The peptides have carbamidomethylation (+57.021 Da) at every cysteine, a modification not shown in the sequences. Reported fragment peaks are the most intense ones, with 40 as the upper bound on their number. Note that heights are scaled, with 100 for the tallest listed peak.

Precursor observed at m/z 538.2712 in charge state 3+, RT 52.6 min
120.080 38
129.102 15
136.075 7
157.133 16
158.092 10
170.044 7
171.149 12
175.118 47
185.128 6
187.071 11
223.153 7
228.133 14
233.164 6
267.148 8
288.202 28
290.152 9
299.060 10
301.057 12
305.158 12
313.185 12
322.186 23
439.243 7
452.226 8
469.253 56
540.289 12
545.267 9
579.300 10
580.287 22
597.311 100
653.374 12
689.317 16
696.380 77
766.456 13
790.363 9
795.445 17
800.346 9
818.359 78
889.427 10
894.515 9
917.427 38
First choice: KGQSGSSGEVVQFFR
Est. probability: 99%
Alternatives: none found
PTMs: none
Elemental formula: C70H109N21O23
Monoisotopic mass: 1611.8005 Da
Precursor mass error: -5.4 ppm
Bond coverage: 8 of 14
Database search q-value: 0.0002
Measured neutral mass: 1611.792 Da
Residues the ladder does not order: K1-S6, S7-G8
Peak labels: {"imm(F)": 120.080, "y1-NH3": 158.092, "y1": 175.118, "internal GE": 187.071, "internal VQ": 228.133, "y2-NH3": 305.158, "y2": 322.186, "y3-NH3": 452.226, "y3": 469.253, "b6": 545.267, "y4-H2O": 579.300, "y4-NH3": 580.287, "y4": 597.311, "b8": 689.317, "y5": 696.380, "a9": 790.363, "y6": 795.445, "b9-H2O": 800.346, "b9": 818.359, "a10": 889.427, "b10": 917.427}

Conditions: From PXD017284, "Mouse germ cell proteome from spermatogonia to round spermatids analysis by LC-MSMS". The analysed material came from Mus musculus. Experimental condition: material: male germ cells; fraction: fraction 4. Enzyme used for proteolysis: trypsin. Mass spectrometer: Q Exactive HF. Fragmentation method: HCD.